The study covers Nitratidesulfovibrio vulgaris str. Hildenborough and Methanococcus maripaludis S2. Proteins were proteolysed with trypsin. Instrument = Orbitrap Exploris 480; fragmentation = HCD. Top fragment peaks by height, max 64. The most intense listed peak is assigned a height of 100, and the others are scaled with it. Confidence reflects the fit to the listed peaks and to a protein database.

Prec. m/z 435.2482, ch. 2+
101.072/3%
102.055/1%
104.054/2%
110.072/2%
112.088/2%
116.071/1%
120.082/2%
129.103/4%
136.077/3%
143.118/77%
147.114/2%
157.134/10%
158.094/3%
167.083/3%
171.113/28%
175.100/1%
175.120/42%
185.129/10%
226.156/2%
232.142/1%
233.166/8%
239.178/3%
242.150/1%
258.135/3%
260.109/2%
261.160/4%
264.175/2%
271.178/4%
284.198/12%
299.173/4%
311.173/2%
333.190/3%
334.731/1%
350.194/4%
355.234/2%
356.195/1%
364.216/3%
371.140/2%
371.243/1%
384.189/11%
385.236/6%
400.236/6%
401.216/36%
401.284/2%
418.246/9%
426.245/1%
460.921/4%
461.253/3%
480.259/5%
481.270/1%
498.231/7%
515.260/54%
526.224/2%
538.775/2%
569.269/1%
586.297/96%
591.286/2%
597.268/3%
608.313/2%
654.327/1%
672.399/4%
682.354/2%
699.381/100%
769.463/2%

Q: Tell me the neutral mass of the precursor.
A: 868.482 Da; that is (m/z − 1.00728) times 2.

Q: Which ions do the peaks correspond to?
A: {"imm E": 102.055, "imm R-NH3": 112.088, "a2": 143.118, "internal LA-CO": 157.134, "y1-NH3": 158.094, "b2": 171.113, "y1": 175.120, "internal LA": 185.129, "y4²⁺": 258.135, "b3": 284.198, "internal LAN": 299.173, "y6²⁺": 350.194, "b4": 355.234, "y3-NH3": 384.189, "y3": 401.216, "precursor-H2O²⁺": 426.245, "y4-NH3": 498.231, "y4": 515.260, "y5-NH3": 569.269, "y5": 586.297, "y6-NH3": 682.354, "y6": 699.381}

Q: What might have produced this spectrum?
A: GILANPER [high]

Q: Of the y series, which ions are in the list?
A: y1, y3, y4, y5 and y6.

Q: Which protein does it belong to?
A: Putative arsenical pump-driving ATPase (arsA, Q6M0V5, Methanococcus maripaludis), residues 228 to 235.

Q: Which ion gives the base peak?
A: Identity of m/z 699.381: y6 - the last 6 residues (LANPER), charge 1+.

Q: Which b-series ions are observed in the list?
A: b2, b3 and b4.